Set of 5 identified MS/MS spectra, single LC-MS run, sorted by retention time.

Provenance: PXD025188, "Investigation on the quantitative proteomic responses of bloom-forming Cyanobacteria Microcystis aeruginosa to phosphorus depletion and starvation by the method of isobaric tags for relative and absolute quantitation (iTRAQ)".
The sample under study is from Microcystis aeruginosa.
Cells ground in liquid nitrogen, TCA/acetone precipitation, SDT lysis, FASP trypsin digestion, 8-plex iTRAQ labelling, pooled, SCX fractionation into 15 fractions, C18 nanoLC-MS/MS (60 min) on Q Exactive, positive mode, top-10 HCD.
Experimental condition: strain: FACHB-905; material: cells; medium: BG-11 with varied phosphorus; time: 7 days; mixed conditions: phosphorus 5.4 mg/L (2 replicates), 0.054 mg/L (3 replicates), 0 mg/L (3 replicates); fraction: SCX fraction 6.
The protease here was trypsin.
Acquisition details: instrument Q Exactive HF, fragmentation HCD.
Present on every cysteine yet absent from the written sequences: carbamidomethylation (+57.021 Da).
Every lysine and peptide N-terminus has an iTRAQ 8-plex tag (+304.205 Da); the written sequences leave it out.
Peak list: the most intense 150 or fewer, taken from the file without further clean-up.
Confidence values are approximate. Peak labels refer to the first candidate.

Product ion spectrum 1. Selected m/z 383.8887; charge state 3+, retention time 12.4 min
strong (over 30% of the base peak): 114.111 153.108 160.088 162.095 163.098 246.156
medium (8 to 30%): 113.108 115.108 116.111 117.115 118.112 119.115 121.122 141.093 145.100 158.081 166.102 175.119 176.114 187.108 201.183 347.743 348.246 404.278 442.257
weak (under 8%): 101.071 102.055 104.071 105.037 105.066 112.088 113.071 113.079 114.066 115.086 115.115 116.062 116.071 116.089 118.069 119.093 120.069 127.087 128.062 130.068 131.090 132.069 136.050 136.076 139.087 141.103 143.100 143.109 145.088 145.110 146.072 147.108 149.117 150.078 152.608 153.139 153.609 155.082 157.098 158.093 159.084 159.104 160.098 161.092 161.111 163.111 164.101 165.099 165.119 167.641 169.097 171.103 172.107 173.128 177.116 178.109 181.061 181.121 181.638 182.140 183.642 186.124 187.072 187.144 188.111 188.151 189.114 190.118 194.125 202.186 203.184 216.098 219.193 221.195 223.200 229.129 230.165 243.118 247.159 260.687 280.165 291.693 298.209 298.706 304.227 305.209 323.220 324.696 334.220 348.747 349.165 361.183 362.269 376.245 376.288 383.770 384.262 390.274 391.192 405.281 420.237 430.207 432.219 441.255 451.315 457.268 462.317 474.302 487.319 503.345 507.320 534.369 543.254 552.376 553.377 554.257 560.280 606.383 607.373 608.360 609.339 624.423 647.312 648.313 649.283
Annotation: [(175.12, "y1 +R"), (246.16, "y2 +A"), (361.18, "y3 +D"), (432.22, "y4 +A"), (560.28, "y5 +Q"), (647.31, "y6 +S"), (404.28, "b1 +V"), (503.35, "b2 +V"), (158.09, "y1-NH3"), (229.13, "y2-NH3"), (543.25, "y5-NH3"), (376.29, "a1"), (101.07, "imm(Q)"), (112.09, "imm(R-NH3)"), (113.11, "reporter ion"), (114.11, "reporter ion"), (115.11, "reporter ion"), (115.12, "reporter ion"), (116.11, "reporter ion"), (117.12, "reporter ion"), (118.11, "reporter ion"), (119.12, "reporter ion"), (121.12, "reporter ion"), (247.16, "y2 13C"), (405.28, "b1 13C"), (648.31, "y6 13C")]
Candidate peptides:
#1 VVSQADAR (confidence 0.90)
Formula: C41[13C]7H84N15[15N]O16; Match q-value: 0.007; Species: Microcystis aeruginosa

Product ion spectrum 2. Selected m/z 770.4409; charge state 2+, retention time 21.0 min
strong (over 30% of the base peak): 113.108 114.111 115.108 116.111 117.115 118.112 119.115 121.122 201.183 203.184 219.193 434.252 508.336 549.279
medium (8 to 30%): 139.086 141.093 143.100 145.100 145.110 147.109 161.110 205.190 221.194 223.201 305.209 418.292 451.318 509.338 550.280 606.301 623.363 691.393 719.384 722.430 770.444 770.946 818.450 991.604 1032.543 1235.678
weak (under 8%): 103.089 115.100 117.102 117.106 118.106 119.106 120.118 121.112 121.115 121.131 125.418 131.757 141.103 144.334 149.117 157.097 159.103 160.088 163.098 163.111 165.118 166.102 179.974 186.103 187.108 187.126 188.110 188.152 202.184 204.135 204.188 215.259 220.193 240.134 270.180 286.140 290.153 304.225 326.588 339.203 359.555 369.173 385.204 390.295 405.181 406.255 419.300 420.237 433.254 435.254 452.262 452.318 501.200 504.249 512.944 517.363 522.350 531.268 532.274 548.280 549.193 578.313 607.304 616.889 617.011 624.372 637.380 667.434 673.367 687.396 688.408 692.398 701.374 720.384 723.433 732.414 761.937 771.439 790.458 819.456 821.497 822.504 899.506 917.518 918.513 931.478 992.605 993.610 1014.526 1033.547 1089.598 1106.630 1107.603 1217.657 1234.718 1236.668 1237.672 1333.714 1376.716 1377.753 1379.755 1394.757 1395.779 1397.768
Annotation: [(451.32, "y1 +K"), (508.34, "y2 +G"), (623.36, "y3 +D"), (722.43, "y4 +V"), (821.50, "y5 +V"), (991.60, "y7 +GI"), (1106.63, "y8 +D"), (434.25, "b1 +E"), (549.28, "b2 +D"), (606.30, "b3 +G"), (719.38, "b4 +I"), (818.45, "b5 +V"), (917.52, "b6 +V"), (1032.54, "b7 +D"), (1089.60, "y8-NH3"), (531.27, "b2-H2O"), (701.37, "b4-H2O"), (899.51, "b6-H2O"), (1014.53, "b7-H2O"), (406.26, "a1"), (691.39, "a4"), (790.46, "a5"), (770.44, "prec++"), (270.18, "int. GIV"), (286.14, "int. DGI"), (385.20, "int. DGIV"), (305.21, "intact tag"), (113.11, "reporter ion"), (114.11, "reporter ion"), (115.11, "reporter ion"), (116.11, "reporter ion"), (117.10, "reporter ion"), (117.11, "reporter ion"), (117.12, "reporter ion"), (118.11, "reporter ion"), (118.11, "reporter ion"), (119.11, "reporter ion"), (119.12, "reporter ion"), (120.12, "reporter ion"), (121.11, "reporter ion"), (121.12, "reporter ion"), (121.12, "reporter ion"), (435.25, "b1 13C"), (452.32, "y1 13C"), (509.34, "y2 13C"), (532.27, "b2-H2O 13C"), (550.28, "b2 13C"), (607.30, "b3 13C"), (624.37, "y3 13C"), (692.40, "a4 13C"), (720.38, "b4 13C"), (723.43, "y4 13C"), (770.95, "prec++ 13C"), (819.46, "b5 13C"), (822.50, "y5 13C"), (992.61, "y7 13C"), (993.61, "y7 13C2"), (1033.55, "b7 13C")]
Candidate peptides:
#1 EDGIVVDGK (confidence 0.99)
Formula: C53[13C]14H114N16[15N]2O22; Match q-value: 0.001; Species: Microcystis aeruginosa

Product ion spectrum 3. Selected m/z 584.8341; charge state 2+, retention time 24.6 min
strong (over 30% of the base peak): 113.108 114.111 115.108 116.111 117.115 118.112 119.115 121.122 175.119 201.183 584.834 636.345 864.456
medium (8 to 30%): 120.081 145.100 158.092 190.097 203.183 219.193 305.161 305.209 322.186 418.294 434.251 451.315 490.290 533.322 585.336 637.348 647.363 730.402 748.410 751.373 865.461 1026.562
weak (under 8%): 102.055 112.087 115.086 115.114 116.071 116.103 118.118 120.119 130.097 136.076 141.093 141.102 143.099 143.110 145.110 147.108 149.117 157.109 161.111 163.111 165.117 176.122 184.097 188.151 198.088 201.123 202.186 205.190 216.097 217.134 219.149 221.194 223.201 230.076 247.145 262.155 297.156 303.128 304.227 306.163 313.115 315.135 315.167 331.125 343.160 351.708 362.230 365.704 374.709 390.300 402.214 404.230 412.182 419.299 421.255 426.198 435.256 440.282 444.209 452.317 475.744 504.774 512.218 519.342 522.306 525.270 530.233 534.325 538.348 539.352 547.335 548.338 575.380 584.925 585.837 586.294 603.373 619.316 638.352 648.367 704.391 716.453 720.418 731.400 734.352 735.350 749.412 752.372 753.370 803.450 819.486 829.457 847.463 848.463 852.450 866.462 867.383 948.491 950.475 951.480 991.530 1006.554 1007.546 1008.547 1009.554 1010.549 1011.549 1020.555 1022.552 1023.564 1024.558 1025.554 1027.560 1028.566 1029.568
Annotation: [(175.12, "y1 +R"), (322.19, "y2 +F"), (421.26, "y3 +V"), (522.31, "y4 +T"), (636.35, "y5 +N"), (751.37, "y6 +D"), (418.29, "b1 +L"), (533.32, "b2 +D"), (647.36, "b3 +N"), (748.41, "b4 +T"), (157.11, "y1-H2O"), (158.09, "y1-NH3"), (305.16, "y2-NH3"), (404.23, "y3-NH3"), (619.32, "y5-NH3"), (734.35, "y6-NH3"), (730.40, "b4-H2O"), (390.30, "a1"), (720.42, "a4"), (584.83, "prec++"), (297.16, "int. NTV-H2O"), (313.12, "int. DNT-H2O"), (315.17, "int. NTV"), (331.13, "int. DNT"), (112.09, "imm(R-NH3)"), (113.11, "reporter ion"), (114.11, "reporter ion"), (115.11, "reporter ion"), (115.11, "reporter ion"), (116.10, "reporter ion"), (116.11, "reporter ion"), (117.12, "reporter ion"), (118.11, "reporter ion"), (118.12, "reporter ion"), (119.12, "reporter ion"), (120.12, "reporter ion"), (121.12, "reporter ion"), (176.12, "y1 13C"), (306.16, "y2-NH3 13C"), (419.30, "b1 13C"), (534.33, "b2 13C"), (585.34, "prec++ 13C"), (585.84, "prec++ 13C2"), (637.35, "y5 13C"), (638.35, "y5 13C2"), (648.37, "b3 13C"), (731.40, "b4-H2O 13C"), (735.35, "y6-NH3 13C"), (749.41, "b4 13C"), (752.37, "y6 13C"), (753.37, "y6 13C2")]
Candidate peptides:
#1 LDNTVFR (confidence 0.98)
Formula: C45[13C]7H85N14[15N]O15; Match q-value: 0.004; Species: Microcystis aeruginosa

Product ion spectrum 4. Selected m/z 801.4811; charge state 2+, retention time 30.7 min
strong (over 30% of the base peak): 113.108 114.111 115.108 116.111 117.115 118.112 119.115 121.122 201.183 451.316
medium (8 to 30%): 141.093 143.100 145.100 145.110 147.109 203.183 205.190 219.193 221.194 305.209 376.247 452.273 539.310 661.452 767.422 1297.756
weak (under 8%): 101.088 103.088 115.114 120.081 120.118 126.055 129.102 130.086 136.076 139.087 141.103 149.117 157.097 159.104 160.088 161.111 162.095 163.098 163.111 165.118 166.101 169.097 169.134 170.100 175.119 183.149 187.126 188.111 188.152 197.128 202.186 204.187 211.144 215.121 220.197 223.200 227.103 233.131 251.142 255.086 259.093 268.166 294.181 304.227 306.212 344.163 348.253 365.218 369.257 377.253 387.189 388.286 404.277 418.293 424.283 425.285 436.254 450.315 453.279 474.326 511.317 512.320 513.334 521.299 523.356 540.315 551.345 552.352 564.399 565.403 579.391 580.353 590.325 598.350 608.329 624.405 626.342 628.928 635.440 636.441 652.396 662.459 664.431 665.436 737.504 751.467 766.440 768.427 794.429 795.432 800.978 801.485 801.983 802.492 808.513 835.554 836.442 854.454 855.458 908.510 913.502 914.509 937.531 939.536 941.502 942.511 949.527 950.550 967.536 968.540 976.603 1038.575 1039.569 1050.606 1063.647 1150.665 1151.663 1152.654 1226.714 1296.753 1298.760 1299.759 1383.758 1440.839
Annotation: [(451.32, "y1 +K"), (564.40, "y2 +I"), (661.45, "y3 +P"), (808.51, "y4 +F"), (976.60, "y6 +PA"), (1063.65, "y7 +S"), (1150.67, "y8 +S"), (452.27, "b1 +F"), (539.31, "b2 +S"), (626.34, "b3 +S"), (794.43, "b5 +PA"), (941.50, "b6 +F"), (1038.58, "b7 +P"), (1151.66, "b8 +I"), (521.30, "b2-H2O"), (608.33, "b3-H2O"), (424.28, "a1"), (511.32, "a2"), (598.35, "a3"), (766.44, "a5"), (913.50, "a6"), (305.21, "intact tag"), (113.11, "reporter ion"), (114.11, "reporter ion"), (115.11, "reporter ion"), (115.11, "reporter ion"), (116.11, "reporter ion"), (117.12, "reporter ion"), (118.11, "reporter ion"), (119.12, "reporter ion"), (120.12, "reporter ion"), (121.12, "reporter ion"), (306.21, "intact tag 13C"), (425.29, "a1 13C"), (453.28, "b1 13C"), (512.32, "a2 13C"), (540.32, "b2 13C"), (565.40, "y2 13C"), (662.46, "y3 13C"), (795.43, "b5 13C"), (914.51, "a6 13C"), (942.51, "b6 13C"), (1039.57, "b7 13C")]
Candidate peptides:
#1 FSSPAFPIK (confidence 0.99)
Formula: C63[13C]14H120N16[15N]2O18; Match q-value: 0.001; Species: Microcystis aeruginosa

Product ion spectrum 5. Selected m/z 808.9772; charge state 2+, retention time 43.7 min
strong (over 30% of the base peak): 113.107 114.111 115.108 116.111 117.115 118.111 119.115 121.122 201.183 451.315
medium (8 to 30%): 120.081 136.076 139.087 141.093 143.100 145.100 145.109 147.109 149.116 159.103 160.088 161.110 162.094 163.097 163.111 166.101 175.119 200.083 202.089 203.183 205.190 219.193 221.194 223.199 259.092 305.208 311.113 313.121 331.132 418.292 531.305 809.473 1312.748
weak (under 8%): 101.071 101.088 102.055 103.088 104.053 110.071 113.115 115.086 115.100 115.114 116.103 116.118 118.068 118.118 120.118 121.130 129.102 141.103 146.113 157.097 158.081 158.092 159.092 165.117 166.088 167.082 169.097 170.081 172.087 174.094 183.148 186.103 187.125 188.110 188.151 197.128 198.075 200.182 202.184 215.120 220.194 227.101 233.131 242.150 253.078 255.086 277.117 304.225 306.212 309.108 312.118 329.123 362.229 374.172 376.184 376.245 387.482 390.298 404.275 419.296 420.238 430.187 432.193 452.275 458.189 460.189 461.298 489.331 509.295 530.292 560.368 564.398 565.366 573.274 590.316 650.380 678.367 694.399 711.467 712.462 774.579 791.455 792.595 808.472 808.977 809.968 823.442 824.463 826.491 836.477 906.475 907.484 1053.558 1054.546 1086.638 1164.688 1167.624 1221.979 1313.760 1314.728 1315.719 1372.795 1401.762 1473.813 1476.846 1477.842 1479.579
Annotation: [(451.32, "y1 +K"), (564.40, "y2 +L"), (711.47, "y3 +F"), (826.49, "y4 +D"), (1086.64, "y6 +FL"), (531.31, "b2 +PE"), (678.37, "b3 +F"), (791.46, "b4 +L"), (906.48, "b5 +D"), (1053.56, "b6 +F"), (650.38, "a3"), (808.98, "prec++"), (102.06, "imm(E)"), (305.21, "intact tag"), (113.11, "reporter ion"), (113.12, "reporter ion"), (114.11, "reporter ion"), (115.11, "reporter ion"), (115.11, "reporter ion"), (116.10, "reporter ion"), (116.11, "reporter ion"), (116.12, "reporter ion"), (117.12, "reporter ion"), (118.11, "reporter ion"), (118.12, "reporter ion"), (119.12, "reporter ion"), (120.12, "reporter ion"), (121.12, "reporter ion"), (306.21, "intact tag 13C"), (907.48, "b5 13C")]
Candidate peptides:
#1 PEFLDFLK (confidence 0.90)
Formula: C64[13C]14H121N15[15N]2O19; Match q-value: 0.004; Species: Microcystis aeruginosa